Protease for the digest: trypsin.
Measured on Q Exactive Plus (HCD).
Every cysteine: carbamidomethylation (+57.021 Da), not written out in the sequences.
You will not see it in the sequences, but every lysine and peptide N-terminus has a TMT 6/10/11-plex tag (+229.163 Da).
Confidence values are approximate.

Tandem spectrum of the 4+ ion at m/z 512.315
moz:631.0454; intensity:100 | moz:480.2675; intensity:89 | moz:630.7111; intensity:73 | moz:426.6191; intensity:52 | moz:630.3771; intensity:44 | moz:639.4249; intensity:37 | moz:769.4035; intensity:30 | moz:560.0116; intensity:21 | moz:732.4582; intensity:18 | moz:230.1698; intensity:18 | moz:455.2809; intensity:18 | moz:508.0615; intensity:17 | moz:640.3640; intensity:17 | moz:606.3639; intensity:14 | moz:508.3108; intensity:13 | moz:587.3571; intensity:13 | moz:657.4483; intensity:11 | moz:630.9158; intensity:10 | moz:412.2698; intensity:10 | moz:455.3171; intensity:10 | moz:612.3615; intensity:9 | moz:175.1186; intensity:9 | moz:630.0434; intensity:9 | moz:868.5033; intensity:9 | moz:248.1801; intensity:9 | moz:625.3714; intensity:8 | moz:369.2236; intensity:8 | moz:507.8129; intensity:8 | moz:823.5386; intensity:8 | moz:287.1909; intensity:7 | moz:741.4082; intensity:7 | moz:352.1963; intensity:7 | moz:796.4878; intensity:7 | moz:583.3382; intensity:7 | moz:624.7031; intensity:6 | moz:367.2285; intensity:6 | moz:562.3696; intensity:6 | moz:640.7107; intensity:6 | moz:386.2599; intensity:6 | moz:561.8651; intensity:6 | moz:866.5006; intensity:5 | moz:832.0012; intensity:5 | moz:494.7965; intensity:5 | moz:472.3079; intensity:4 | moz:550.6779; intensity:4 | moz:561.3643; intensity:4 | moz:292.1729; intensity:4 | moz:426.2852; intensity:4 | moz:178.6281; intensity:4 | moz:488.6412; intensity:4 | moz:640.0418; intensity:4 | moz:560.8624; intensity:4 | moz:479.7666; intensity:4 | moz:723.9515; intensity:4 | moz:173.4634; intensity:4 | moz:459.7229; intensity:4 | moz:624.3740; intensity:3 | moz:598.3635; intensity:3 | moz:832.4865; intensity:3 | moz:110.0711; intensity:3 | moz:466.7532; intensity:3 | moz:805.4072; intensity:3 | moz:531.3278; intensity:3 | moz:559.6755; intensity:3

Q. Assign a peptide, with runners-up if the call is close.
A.
* GPAQGEPKPKPPR (99%)

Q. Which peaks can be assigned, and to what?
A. 175.1186 -> y1 | 369.2236 -> y3 | 823.5386 -> y5 | 412.2698 -> y5 2+ | 639.4249 -> y7 2+ | 426.6191 -> y7 3+ | 732.4582 -> y9 2+ | 488.6412 -> y9 3+ | 796.4878 -> y10 2+ | 531.3278 -> y10 3+ | 832.0012 -> y11 2+ | 587.3571 -> y12 3+ | 287.1909 -> b1 | 455.2809 -> b3 | 583.3382 -> b4 | 640.3640 -> b5 | 769.4035 -> b6 | 612.3615 -> b8 2+ | 560.0116 -> b10 3+ | 352.1963 -> y3-NH3 | 630.9158 -> y7-NH3 2+ | 741.4082 -> a6 | 507.8129 -> prec-H2O 4+ | 508.0615 -> prec-NH3 4+ | 230.1698 -> intact tag | 508.3108 -> prec-NH3 4+ iso1

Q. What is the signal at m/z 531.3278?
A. At m/z 531.3278 the ion is y10 3+, which denotes the last 10 residues (QGEPKPKPPR), charge 3+.

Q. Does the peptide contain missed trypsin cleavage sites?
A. No, none.